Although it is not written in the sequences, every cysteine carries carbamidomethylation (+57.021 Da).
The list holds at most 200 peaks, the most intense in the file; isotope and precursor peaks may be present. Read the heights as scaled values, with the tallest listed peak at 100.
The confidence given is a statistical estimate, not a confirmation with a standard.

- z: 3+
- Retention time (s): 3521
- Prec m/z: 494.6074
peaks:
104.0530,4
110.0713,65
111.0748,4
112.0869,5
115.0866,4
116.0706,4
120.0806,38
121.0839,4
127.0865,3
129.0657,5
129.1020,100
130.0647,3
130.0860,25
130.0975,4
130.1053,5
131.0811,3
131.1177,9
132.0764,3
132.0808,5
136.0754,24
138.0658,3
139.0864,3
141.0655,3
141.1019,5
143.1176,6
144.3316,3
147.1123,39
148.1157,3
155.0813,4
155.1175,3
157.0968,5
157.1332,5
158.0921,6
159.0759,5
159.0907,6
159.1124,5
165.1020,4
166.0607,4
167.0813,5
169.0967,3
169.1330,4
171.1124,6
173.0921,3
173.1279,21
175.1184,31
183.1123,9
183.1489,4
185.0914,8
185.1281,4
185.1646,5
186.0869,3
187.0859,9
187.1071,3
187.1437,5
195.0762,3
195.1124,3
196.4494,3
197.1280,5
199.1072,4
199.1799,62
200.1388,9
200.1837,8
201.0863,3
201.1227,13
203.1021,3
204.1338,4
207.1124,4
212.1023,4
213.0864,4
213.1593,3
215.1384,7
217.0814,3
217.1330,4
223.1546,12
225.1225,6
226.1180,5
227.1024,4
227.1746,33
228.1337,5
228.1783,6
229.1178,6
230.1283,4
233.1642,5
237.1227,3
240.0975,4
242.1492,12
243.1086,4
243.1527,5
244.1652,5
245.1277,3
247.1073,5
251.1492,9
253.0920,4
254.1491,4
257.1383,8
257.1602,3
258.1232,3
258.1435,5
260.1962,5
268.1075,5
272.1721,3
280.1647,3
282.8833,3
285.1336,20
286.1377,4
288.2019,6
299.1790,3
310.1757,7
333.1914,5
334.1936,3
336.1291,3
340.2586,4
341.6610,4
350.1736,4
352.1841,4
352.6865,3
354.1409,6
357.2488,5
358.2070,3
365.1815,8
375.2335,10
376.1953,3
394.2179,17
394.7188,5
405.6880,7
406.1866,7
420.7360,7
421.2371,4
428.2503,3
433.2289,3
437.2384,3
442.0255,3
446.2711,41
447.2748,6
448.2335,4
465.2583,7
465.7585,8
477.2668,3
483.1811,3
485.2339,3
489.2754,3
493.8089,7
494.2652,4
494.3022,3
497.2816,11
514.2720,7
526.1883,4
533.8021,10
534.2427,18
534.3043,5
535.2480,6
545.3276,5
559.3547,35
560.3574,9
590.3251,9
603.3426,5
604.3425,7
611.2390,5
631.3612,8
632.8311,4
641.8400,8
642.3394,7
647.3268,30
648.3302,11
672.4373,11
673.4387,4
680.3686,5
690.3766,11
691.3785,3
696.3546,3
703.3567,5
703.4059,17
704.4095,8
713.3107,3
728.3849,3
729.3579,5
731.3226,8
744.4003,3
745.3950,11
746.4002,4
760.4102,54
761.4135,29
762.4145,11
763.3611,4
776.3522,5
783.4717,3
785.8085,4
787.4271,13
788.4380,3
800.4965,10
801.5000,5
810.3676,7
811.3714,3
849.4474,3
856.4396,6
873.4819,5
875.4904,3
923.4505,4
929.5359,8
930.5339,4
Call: AKTDHEQIIASLR
Probability correct: 0.99
PTMs: none; Formula: C63H108N20O21; Intensity explained: 22%; Cleavages seen: 10 of 12; Organism: Sparus aurata; Precursor neutral mass: 1480.800 Da
Annotated peaks: y1 at 175.1184, y2 at 288.2019, y3 at 375.2335, y4 at 446.2711, y5 at 559.3547, y6 at 672.4373, y7 at 800.4965, y8 at 929.5359, y9^2 at 533.8021, y11^2 at 641.8400, b2 at 200.1388, b6^2 at 341.6610, b7 at 810.3676, b7^2 at 405.6880, b8 at 923.4505, y1-NH3 at 158.0921, y3-NH3 at 358.2070, y7-NH3 at 783.4717, y11-H2O^2 at 632.8311, b2-NH3 at 183.1123, internal-TDH-H2O at 336.1291, internal-TDH at 354.1409, internal-TDHE at 483.1811, Imm-H at 110.0713, Imm-R-NH3 at 112.0869, Imm-H isotope at 111.0748, y4 isotope at 447.2748, y9^2 isotope at 534.3043, y5 isotope at 560.3574, y11^2 isotope at 642.3394, y6 isotope at 673.4387, y7 isotope at 801.5000, b7 isotope at 811.3714, y8 isotope at 930.5339
Further peaks fit a co-eluting peptide: IIIIQACR [z=2] - b2 at 227.1746, b3 at 340.2586, y3 at 406.1866, y4 at 534.2427, y5 at 647.3268, y6 at 760.4102

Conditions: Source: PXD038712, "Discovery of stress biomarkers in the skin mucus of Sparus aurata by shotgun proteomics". Sampled organism(s): Sparus aurata. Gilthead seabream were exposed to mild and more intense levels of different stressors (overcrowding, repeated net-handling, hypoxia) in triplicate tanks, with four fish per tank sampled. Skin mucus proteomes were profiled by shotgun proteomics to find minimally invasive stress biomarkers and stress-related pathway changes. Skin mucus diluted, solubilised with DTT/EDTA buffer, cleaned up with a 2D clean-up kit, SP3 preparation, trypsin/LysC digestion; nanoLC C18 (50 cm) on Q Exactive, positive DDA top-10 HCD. Recorded for this sample: material: skin mucus; treatment: hypoxia. The digesting enzyme was trypsin. The mass spectrometer used for acquisition was Q Exactive.